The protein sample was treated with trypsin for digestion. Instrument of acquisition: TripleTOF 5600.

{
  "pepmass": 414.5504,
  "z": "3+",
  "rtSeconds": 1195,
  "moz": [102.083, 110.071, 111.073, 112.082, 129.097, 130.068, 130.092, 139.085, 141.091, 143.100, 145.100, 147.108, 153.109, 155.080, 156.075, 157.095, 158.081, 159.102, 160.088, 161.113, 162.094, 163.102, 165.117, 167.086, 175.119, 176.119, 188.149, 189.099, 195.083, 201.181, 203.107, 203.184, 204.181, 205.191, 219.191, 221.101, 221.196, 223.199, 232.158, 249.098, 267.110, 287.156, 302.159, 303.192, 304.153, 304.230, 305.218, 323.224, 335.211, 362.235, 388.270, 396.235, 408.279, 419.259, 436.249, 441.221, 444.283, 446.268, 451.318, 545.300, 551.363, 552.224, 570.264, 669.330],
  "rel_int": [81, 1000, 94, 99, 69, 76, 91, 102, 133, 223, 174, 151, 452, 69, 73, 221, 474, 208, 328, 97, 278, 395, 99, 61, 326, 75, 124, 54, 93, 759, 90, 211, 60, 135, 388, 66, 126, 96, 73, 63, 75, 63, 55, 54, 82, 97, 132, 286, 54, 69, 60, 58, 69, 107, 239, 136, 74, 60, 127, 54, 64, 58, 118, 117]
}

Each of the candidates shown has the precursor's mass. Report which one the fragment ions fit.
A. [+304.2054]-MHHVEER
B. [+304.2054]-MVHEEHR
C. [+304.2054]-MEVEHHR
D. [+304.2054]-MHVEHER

Option D.

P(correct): 0.95
Interpreted peaks:
175.12 → y1
441.22 → y3
570.26 → y4
669.33 → y5
436.25 → b1
287.16 → b2^2
110.07 → imm(H)
111.07 → imm(H) isotope